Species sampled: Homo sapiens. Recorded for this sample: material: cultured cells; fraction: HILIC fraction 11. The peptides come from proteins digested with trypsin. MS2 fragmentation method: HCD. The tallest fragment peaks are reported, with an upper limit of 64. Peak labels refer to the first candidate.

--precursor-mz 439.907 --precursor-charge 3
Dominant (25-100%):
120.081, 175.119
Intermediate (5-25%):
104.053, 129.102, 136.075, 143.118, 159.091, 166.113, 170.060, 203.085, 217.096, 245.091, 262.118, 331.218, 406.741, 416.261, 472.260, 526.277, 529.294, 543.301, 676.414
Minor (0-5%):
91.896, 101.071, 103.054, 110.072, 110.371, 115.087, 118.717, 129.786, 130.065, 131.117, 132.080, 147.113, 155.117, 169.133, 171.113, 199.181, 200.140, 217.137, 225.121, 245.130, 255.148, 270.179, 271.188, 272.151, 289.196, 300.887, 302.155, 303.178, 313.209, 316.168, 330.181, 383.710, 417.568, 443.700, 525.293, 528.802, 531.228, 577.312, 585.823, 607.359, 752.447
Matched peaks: 175.119: y1, 331.218: y2, 166.113: y2^2, 543.301: y4, 272.151: y4^2, 406.741: y7^2, 472.260: y8^2, 528.802: y9^2, 585.823: y10^2, 262.118: b2, 313.209: y2-H2O, 525.293: y4-H2O, 526.277: y4-NH3, 577.312: y10-NH3^2, 245.091: b2-NH3, 143.118: int AV-CO, 171.113: int AV, 203.085: int MA, 217.137: int LM-CO, 245.130: int LM, 270.179: int AVV, 302.155: int MAV, 316.168: int LMA, 104.053: imm M, 120.081: imm F
Peptide call: FNLMAVVPDRR
Certainty: 99%
PTMs: none; Chemical formula: C58H96N18O15S; Monoisotopic mass: 1316.7023 Da; Share of listed intensity explained: 67%; Backbone bonds with an ion: 7 of 10; Source protein: Ubiquitin carboxyl-terminal hydrolase BAP1 (BAP1, Q92560); Position in protein: 228-238; Order not shown by the fragments: A5-V7, P8-D9